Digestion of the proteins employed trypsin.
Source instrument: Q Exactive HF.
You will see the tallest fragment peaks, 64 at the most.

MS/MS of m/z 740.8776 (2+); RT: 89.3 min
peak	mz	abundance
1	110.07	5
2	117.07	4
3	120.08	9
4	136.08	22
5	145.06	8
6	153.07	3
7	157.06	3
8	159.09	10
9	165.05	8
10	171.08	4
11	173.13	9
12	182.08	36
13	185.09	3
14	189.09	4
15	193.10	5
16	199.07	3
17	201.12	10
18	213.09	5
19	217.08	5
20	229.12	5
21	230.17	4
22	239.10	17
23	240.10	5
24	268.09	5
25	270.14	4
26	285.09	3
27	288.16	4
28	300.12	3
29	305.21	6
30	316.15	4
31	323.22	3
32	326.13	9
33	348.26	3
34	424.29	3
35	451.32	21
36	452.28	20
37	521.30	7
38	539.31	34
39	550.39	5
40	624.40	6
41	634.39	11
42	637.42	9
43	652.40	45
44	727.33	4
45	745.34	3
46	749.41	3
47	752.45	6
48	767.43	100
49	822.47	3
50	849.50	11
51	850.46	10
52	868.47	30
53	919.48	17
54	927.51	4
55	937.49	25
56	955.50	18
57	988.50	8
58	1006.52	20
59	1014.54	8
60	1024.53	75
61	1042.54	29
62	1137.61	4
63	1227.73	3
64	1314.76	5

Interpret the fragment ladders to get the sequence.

Converting the precursor at m/z 740.8776 (2+) to neutral mass gives 1479.741 Da.

y series from the C-terminal end, starting value H2O + H+ (19.018):
y1 182.08: +163.06 = Y
y2 239.10: +57.02 = G
y3 326.13: +87.03 = S
MH+ - last y ion: 1154.62 = a gap, not read here

b series, N-terminal end first, starting from the mass of a proton (1.007):
b1 452.28: +451.27 = F with the terminal +304.21
b2 539.31: +87.03 = S
b3 652.40: +113.09 = L/I
b4 767.43: +115.03 = D
b5 868.47: +101.04 = T
b6 955.50: +87.03 = S
b7 1042.54: +87.04 = S

Joining the ladders at b 1042.54 and y 326.13: 113.09 = L/I

The matched sequence, [TMTpro]-FSIDTSSISGY, has a theoretical mass of 1479.742 Da. Caveat: nothing in these steps tells L from I.

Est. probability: 0.99
Peaks accounted for: internal SG-CO (117.07) | imm F (120.08) | imm Y (136.08) | internal SG (145.06) | internal TS-H2O (171.08) | internal SI-CO (173.13) | y1 (182.08) | internal TS (189.09) | internal DT-H2O (199.07) | internal SI (201.12) | internal DT (217.08) | internal ID (229.12) | y2 (239.10) | internal SSI-H2O (270.14) | internal SSI (288.16) | whole tag (305.21) | internal SID (316.15) | y3 (326.13) | a1 (424.29) | b1 (452.28) | b2-H2O (521.30) | b2 (539.31) | a3 (624.40) | b3-H2O (634.39) | b3 (652.40) | b4-H2O (749.41) | b4 (767.43) | b5-H2O (850.46) | b5 (868.47) | a6 (927.51) | b6-H2O (937.49) | b6 (955.50) | a7 (1014.54) | b7-H2O (1024.53) | b7 (1042.54) | b8-H2O (1137.61)